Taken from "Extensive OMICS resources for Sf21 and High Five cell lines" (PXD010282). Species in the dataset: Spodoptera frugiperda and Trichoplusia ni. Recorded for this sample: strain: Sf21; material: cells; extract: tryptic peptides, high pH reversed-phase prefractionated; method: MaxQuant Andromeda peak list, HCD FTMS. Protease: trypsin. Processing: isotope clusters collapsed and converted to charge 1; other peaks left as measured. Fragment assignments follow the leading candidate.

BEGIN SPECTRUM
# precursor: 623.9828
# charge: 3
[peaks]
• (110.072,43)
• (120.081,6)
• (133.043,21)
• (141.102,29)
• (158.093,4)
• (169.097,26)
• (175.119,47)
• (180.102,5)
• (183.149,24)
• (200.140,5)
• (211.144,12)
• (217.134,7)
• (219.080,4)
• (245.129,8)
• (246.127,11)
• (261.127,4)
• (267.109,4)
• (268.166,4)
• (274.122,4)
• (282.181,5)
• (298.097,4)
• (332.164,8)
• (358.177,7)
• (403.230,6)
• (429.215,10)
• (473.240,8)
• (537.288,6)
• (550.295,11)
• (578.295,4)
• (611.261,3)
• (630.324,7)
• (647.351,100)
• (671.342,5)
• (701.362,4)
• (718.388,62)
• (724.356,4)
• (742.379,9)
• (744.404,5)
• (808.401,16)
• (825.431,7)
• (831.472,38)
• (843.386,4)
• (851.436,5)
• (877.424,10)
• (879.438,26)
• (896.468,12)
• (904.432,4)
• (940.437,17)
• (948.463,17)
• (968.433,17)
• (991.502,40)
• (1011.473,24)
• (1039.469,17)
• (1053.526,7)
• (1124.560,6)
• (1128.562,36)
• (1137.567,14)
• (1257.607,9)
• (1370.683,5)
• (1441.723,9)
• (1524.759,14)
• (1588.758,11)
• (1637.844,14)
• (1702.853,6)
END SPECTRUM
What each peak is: y5 at 647.351, y6 at 718.388, y1 at 175.119, imm. H at 110.072, y8 at 991.502, y7 at 831.472, y9 at 1128.562, a2 at 141.102, b8 at 879.438, b2 at 169.097, a9 at 1011.473, PL-28 internal at 183.149, imm. C(cam) at 133.043, b9 at 1039.469, y13-64 at 1524.759, y14-64 at 1637.844, PL internal at 211.144, y4 at 550.295, C[Carbamidomethyl]I-28 internal at 246.127, y13 at 1588.758, b4 at 429.215, b7 at 742.379, y10 at 1257.607, y12 at 1441.723, LM[Oxidation]A internal at 332.164, PFLD internal at 473.240, PF internal at 245.129, y5-17 at 630.324, PF-28 internal at 217.134, PLM[Oxidation] internal at 358.177, imm. F at 120.081, y3 at 403.230, b3 at 282.181, y11 at 1370.683, PLM[Oxidation]ALE internal at 671.342, HC[Carbamidomethyl] internal at 298.097, y6-17 at 701.362, C[Carbamidomethyl]I internal at 274.122, EH internal at 267.109, M[Oxidation]A internal at 219.080, y1-17 at 158.093, LM[Oxidation] internal at 261.127
Top candidate: APLM[Oxidation]ALEHC[Carbamidomethyl]IAPFLDR
How sure: 0.99
PTMs: oxidation on M4 and carbamidomethylation on C9; Calculated monoisotopic mass: 1868.9277 Da; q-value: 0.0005; Stretches of unproven order: A1-P2, L14-D15